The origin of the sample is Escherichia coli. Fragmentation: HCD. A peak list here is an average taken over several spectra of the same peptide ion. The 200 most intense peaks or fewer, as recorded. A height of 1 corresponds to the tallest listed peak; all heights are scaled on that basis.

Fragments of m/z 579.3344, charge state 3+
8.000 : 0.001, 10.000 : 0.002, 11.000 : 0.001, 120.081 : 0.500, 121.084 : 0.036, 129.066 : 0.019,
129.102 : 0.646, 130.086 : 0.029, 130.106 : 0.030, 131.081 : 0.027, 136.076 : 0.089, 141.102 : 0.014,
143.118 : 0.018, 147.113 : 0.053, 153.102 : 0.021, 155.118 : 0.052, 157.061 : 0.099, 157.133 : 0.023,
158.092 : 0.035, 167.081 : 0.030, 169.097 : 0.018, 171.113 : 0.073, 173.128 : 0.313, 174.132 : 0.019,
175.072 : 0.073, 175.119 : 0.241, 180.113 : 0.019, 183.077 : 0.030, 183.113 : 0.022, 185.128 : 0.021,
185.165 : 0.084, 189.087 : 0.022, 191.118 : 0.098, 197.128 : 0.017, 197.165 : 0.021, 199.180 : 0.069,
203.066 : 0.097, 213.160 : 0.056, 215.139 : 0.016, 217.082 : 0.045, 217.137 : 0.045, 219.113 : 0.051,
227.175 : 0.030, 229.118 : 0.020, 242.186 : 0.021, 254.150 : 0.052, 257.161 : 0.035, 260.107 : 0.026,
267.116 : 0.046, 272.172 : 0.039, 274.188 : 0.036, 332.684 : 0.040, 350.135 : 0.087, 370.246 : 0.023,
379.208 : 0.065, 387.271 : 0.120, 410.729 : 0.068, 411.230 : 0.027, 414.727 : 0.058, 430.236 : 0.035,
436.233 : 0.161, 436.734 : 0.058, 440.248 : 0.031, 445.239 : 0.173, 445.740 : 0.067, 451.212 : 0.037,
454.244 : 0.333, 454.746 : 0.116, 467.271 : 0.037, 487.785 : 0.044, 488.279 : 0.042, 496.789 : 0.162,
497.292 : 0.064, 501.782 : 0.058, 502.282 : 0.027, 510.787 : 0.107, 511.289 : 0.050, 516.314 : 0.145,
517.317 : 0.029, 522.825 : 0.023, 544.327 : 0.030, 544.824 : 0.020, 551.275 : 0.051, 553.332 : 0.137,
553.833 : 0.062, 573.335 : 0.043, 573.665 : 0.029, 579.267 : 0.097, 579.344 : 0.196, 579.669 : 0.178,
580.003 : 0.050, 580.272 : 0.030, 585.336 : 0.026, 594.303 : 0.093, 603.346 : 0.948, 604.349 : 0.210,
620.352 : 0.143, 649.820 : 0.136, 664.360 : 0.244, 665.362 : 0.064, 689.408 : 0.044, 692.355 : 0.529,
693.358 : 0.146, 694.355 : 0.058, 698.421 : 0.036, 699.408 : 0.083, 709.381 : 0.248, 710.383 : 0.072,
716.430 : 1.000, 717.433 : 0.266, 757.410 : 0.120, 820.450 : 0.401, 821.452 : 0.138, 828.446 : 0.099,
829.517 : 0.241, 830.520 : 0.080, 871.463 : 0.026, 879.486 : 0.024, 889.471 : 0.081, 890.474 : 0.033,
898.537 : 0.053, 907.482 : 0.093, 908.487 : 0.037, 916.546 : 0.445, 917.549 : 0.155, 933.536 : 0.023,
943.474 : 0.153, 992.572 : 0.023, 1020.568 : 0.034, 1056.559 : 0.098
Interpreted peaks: 175.119 [y(1)], 274.188 [y(2)], 387.271 [y(3)], 516.314 [y(4)], 603.346 [y(5)], 716.430 [y(6)], 829.517 [y(7)], 916.546 [y(8)], 522.825 [y(9)(2+)], 451.212 [b(3)], 692.355 [b(6)], 820.450 [b(7)], 410.729 [b(7)(2+)], 907.482 [b(8)], 454.244 [b(8)(2+)], 1020.568 [b(9)], 510.787 [b(9)(2+)], 158.092 [y(1)-NH3], 257.161 [y(2)-NH3], 370.246 [y(3)-NH3], 585.336 [y(5)-H2O], 698.421 [y(6)-H2O], 699.408 [y(6)-NH3], 898.537 [y(8)-H2O], 889.471 [b(8)-H2O], 445.239 [b(8)-H2O(2+)], 501.782 [b(9)-H2O(2+)], 267.116 [a(2)], 664.360 [a(6)], 879.486 [a(8)], 992.572 [a(9)], 573.335 [precursor-H2O(3+)], 129.066 [GA internal], 157.133 [AL-CO internal], 185.128 [AL internal], 185.165 [LV-CO internal], 189.087 [SE-CO internal], 199.180 [IL-CO internal], 213.160 [LV internal], 217.082 [SE internal], 227.175 [IL internal], 242.186 [LK internal], 136.076 [imm Y], 411.230 [b(7)(2+)+i], 445.740 [b(8)-H2O(2+)+i], 454.746 [b(8)(2+)+i], 502.282 [b(9)-H2O(2+)+i], 511.289 [b(9)(2+)+i], 517.317 [y(4)+i], 573.665 [precursor-H2O(3+)+i], 604.349 [y(5)+i], 665.362 [a(6)+i], 693.358 [b(6)+i], 694.355 [b(6)+2i], 717.433 [y(6)+i], 821.452 [b(7)+i], 830.520 [y(7)+i], 890.474 [b(8)-H2O+i], 908.487 [b(8)+i], 917.549 [y(8)+i]
Proposed sequence: MYRGALKSILSELVR [99%]
Modified residues: none | Calculated monoisotopic mass: 1734.9815 Da | Explained intensity: 58% | Bond coverage: 10 of 14 | Taxon: Escherichia coli